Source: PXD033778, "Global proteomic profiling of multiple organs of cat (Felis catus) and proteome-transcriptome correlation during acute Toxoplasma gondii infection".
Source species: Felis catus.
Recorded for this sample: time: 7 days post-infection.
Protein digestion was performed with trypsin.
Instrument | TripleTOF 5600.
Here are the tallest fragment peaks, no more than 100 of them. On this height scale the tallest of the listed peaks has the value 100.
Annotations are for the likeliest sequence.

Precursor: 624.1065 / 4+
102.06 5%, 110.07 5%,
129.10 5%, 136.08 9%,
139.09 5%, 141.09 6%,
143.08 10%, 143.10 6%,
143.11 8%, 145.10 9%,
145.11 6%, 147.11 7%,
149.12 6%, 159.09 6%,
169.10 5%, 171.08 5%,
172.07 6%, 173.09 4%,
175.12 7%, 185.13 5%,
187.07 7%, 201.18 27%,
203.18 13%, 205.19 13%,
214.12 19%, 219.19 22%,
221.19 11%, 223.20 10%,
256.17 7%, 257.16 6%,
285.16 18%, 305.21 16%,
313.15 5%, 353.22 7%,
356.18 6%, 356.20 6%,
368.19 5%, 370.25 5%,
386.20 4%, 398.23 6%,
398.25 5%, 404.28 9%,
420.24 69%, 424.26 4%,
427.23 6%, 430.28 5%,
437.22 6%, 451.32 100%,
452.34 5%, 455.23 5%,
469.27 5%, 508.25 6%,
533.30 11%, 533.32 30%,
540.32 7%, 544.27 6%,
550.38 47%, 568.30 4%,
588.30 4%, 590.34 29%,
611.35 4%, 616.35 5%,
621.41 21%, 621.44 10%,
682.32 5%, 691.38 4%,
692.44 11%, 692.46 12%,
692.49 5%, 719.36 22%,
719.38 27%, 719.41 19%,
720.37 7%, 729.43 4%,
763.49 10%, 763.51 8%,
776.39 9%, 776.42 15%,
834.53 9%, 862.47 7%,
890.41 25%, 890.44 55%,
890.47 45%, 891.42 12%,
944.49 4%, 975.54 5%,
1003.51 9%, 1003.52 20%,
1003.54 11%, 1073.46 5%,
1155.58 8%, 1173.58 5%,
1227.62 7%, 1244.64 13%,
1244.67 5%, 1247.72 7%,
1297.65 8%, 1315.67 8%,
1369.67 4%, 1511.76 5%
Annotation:
y1	451.32
y2	550.38
y3	621.41
y4	692.46
y5	763.49
y6	834.53
b1	420.24
b2	533.32
b3	590.34
b4	719.38
b5	776.42
b6	890.44
b7	1003.54
b10-H2O	1244.64
b11-H2O	1315.67
a7	975.54
AAA internal	214.12
AAL internal	256.17
GNL internal	285.16
whole tag	305.21
Possible peptides:
* [iTRAQ8plex]-DIGEGNLSTAAAAALAAAAVK[iTRAQ8plex] [almost certain, 99%]
Modifications: an iTRAQ 8-plex tag on the N-terminus and an iTRAQ 8-plex tag on K21
Precursor mass error: -3.6 ppm
Share of listed intensity explained: 44%
From protein: SWI/SNF related, matrix associated, actin dependent regulator of chromatin subfamily c member 2 (SMARCC2, A0ABI7ZTV6)
Location: 852-872
Protein's organism: Felis catus
Measured neutral mass: 2492.397 Da